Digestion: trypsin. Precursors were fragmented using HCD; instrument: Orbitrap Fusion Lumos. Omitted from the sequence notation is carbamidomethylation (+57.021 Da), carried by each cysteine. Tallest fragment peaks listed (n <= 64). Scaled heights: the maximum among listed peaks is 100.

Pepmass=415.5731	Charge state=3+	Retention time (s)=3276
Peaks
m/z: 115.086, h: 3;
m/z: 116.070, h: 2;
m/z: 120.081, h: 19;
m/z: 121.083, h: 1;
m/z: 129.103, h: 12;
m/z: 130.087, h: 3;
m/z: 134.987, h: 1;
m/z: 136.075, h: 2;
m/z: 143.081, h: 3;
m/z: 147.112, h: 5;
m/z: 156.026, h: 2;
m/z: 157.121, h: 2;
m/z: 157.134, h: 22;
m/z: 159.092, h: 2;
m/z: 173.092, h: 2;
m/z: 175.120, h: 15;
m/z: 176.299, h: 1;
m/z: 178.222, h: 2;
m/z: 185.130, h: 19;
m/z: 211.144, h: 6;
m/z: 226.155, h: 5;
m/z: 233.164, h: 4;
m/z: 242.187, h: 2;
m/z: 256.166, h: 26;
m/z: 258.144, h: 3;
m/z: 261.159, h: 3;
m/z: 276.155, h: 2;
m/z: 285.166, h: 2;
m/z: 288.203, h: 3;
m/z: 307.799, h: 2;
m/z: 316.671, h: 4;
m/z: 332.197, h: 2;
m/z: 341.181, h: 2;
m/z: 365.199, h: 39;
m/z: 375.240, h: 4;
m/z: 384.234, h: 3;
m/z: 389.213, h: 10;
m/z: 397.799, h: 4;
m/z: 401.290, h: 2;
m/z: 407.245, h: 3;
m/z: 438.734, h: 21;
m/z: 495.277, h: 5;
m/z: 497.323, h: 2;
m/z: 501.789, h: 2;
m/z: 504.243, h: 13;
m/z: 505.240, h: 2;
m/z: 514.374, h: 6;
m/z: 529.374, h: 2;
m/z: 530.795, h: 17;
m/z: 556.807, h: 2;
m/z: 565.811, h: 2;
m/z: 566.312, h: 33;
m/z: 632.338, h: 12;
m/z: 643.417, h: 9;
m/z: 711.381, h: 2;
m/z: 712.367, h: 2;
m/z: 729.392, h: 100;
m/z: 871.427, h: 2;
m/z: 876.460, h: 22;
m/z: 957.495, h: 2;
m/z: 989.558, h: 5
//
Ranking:
* IAALFPKDVDR (confidence 0.99)
Chemical formula: C57H93N15O16 | Calculated mass: 1243.6925 Da | Bond coverage: 9 of 10 | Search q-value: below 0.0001 | Order not shown by the fragments: V9-D10
Peak assignments: 729.39 = y6, 365.20 = y6^2, 566.31 = y10^2, 256.17 = b3, 157.13 = a2, 876.46 = y7, 438.73 = y7^2, 185.13 = b2, 120.08 = imm. F, 530.80 = y9^2, 175.12 = y1, 504.24 = y4, 632.34 = y5, 389.21 = y3, 226.16 = internal PK, 495.28 = y8^2, 233.16 = internal LF-CO, 316.67 = y5^2, 115.09 = internal AA-CO, 143.08 = internal AA, 261.16 = internal LF, 341.18 = internal PKD, 711.38 = y6-H2O, 712.37 = y6-NH3, 332.20 = internal ALF, 121.08 = imm. F M+1